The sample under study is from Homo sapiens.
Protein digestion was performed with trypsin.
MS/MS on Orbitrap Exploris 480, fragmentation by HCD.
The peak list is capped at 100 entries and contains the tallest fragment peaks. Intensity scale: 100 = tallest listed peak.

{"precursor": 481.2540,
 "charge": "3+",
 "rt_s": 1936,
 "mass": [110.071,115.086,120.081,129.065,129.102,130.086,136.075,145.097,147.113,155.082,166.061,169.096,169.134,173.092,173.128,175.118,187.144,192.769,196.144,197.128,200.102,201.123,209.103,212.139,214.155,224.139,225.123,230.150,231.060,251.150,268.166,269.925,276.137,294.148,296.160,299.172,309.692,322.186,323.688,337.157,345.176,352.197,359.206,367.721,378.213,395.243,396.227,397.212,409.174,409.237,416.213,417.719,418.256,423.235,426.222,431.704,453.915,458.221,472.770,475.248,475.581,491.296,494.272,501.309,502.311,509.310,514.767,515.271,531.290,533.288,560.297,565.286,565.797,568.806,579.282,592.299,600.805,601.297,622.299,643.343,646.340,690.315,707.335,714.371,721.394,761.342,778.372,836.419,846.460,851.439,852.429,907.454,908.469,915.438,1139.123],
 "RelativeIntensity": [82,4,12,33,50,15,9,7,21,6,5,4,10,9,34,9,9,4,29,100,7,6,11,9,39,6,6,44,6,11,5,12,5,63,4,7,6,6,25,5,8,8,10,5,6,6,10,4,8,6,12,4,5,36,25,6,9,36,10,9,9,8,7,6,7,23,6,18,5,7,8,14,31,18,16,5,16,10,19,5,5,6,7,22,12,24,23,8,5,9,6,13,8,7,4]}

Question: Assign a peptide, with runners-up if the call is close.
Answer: QIATLHAQVADM[Oxidation]K, 99%

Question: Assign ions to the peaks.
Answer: 110.071 H immonium, 129.102 y1-H2O, 130.086 y1-NH3, 145.097 AT-CO internal, 147.113 y1, 155.082 AT-H2O internal, 173.092 AT internal, 200.102 AQ internal, 209.103 HA internal, 214.155 a2, 224.139 b2-H2O, 225.123 b2-NH3, 230.150 y2-CH4SO, 251.150 LH internal, 276.137 y2-H2O, 294.148 y2, 296.160 b3-NH3, 299.172 AQV internal, 322.186 LHA internal, 323.688 b6-H2O++, 345.176 y3-CH4SO, 352.197 TLH internal, 359.206 b7-H2O++, 396.227 b4-H2O, 397.212 b4-NH3, 409.174 y3, 416.213 y4-CH4SO, 423.235 b8-H2O++, 426.222 y8-CH4SO++, 458.221 y8++, 472.770 b9-H2O++, 475.248 p-H2O+++, 475.581 p-NH3+++, 509.310 b5-H2O, 514.767 y9++, 533.288 y10-CH4SO++, 565.286 y10++, 565.797 b11-H2O++, 568.806 y11-CH4SO++, 579.282 y5, 592.299 y11-NH3++, 600.805 y11++, 643.343 y6-CH4SO, 690.315 y6-NH3, 707.335 y6, 761.342 y7-NH3, 778.372 y7, 851.439 y8-CH4SO, 915.438 y8

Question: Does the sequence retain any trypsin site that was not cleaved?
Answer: There are none.

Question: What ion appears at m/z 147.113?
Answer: For m/z 147.113, the assignment is y1: the last residue (K), charge 1+.